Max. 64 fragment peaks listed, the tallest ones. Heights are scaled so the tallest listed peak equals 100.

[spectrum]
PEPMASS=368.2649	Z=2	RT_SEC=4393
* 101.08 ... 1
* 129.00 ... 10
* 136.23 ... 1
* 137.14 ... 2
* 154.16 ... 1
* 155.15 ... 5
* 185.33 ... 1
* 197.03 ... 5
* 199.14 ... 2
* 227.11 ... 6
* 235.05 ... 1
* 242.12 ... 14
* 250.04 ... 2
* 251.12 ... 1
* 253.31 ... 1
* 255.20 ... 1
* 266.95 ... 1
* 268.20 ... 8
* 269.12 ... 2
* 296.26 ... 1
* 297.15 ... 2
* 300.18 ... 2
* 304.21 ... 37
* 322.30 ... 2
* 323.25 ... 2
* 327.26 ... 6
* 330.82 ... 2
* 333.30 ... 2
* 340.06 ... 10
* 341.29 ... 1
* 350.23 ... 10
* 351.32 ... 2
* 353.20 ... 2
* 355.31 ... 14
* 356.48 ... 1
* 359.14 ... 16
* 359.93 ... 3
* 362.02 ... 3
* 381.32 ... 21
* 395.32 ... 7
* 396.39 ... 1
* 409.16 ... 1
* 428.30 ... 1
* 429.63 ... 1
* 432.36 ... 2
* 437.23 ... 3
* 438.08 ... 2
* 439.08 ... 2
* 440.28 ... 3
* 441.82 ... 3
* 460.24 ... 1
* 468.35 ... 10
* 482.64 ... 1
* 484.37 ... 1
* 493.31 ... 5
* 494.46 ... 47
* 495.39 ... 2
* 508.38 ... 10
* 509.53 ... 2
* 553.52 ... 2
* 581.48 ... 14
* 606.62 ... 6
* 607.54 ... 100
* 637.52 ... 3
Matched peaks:
  155.15 y1
  268.20 y2
  381.32 y3
  494.46 y4
  607.54 y5
  304.21 y5++
  340.06 y6++
  129.00 b2
  242.12 b3
  355.31 b4
  468.35 b5
  581.48 b6
  137.14 y1-H2O
  327.26 a4
  359.14 p-H2O++
  356.48 b4 isotope
  495.39 y4 isotope
Peptide: GALILLK[Label:13C(6)15N(2)] (prob. 99%)
Calculated monoisotopic mass: 734.5146 Da
Mass error: +0.9 ppm
Intensity explained: 72%
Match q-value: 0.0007
From protein: Thiamine diphosphokinase (NWMN_1133, A0A0H3K8C8)
Residues: 31-37
Species: Staphylococcus aureus
Neutral mass: 734.515 Da

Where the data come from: Sampled organism(s): Staphylococcus aureus subsp. aureus str. Newman. Enzymatic digestion was performed using trypsin. The data were collected using CID fragmentation. The fragment scans are low resolution (about ±0.5 m/z).